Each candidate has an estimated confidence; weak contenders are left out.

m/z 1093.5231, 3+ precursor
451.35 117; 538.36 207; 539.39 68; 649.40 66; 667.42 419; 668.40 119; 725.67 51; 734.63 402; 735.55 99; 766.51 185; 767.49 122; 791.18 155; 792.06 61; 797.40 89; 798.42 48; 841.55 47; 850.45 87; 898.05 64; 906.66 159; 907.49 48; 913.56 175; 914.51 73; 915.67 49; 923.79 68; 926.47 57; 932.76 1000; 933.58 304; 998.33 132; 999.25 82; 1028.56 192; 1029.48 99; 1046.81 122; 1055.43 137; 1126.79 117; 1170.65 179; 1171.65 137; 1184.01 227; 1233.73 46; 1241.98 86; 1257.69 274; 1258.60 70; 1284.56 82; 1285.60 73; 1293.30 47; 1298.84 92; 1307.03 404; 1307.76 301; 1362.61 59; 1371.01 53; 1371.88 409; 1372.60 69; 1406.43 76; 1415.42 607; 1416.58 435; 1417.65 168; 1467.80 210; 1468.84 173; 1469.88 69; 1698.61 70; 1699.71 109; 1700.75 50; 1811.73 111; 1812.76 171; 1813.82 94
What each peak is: {"y1": 451.35, "y2": 538.36, "y3": 667.42, "y4": 766.51, "y5": 913.56, "y6": 1028.56, "y8": 1170.65, "y11": 1467.80, "y11^2": 734.63, "y12^2": 791.18, "y15^2": 932.76, "y20^2": 1241.98, "b7": 797.40, "b8": 926.47, "b11": 1284.56, "b12": 1415.42, "b15": 1698.61, "b16": 1811.73, "b16^2": 906.66, "b19^2": 1055.43, "b22^2": 1184.01, "b24^2": 1307.03, "y3-H2O": 649.40, "y16^2 or b18^2": 998.33, "y2 isotope": 539.39, "y3 isotope": 668.40, "b7 isotope": 798.42, "y5 isotope": 914.51, "y6 isotope": 1029.48, "y8 isotope": 1171.65, "b11 isotope": 1285.60, "b12 isotope": 1416.58, "y11 isotope": 1468.84}
Interpretation: SHC(cam)IAEVENDEMPADLPSLAADFVESK(tmtpro) (confidence 99%)
Modified residues: carbamidomethylation on C3 and a TMTpro tag on K27; Molecular formula: C134[13C]7H221N33[15N]2O50S2; Calculated mass: 3277.5443 Da; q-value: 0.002; Taxon: Homo sapiens

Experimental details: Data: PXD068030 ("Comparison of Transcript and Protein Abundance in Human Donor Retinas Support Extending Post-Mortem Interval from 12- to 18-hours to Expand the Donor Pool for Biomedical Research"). The sample originates from Homo sapiens. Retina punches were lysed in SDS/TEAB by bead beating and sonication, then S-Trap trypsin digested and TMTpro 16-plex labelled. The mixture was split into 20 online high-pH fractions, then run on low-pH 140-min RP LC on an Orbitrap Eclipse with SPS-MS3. Recorded for this sample: material: retina (macular punch inferior to fovea); mixed in multiplex: post-mortem interval 12 h and 18 h, 7 donors; fraction: high pH fraction 17% acetonitrile. For digestion, trypsin was used. The instrument was Orbitrap Eclipse, and the fragmentation method was CID. Low-resolution MS/MS; allow 0.5 m/z on fragment masses.